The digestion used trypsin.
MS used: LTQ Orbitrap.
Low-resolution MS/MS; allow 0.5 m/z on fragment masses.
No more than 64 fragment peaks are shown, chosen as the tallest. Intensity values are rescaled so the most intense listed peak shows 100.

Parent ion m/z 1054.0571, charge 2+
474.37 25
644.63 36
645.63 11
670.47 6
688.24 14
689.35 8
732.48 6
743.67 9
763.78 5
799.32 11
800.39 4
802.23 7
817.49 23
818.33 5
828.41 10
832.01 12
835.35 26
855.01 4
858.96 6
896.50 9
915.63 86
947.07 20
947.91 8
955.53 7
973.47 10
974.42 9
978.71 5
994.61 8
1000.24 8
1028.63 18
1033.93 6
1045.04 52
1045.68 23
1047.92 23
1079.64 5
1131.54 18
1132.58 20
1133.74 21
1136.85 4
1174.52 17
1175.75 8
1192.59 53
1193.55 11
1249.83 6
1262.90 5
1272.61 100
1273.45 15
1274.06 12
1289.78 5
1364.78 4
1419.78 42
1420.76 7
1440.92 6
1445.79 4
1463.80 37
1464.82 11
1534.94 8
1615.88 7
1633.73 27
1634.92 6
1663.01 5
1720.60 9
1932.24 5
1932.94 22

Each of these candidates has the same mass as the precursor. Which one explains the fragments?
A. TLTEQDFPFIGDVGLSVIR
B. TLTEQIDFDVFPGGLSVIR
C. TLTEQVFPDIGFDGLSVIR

Best fit: A

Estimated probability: 99%
What each peak is:
1272.61  y12
915.63  y9
1192.59  b10
1045.04  precursor-H2O++
1419.78  y13
1463.80  b13
644.63  y6
1633.73  b15
835.35  b7
474.37  y4
817.49  b7-H2O
1932.94  b18
947.07  y17++
1028.63  y10
1174.52  b10-H2O
1273.45  y12 13C
688.24  b6
832.01  y15++
1193.55  b10 13C
1464.82  b13 13C
645.63  y6 13C
743.67  y7
1720.60  b16
896.50  y16++
994.61  y18-H2O++
1534.94  y14
1615.88  b15-H2O
1420.76  y13 13C
1634.92  b15 13C
670.47  b6-H2O
1249.83  b11
1663.01  y15
1079.64  b9
1364.78  b12
1445.79  b13-H2O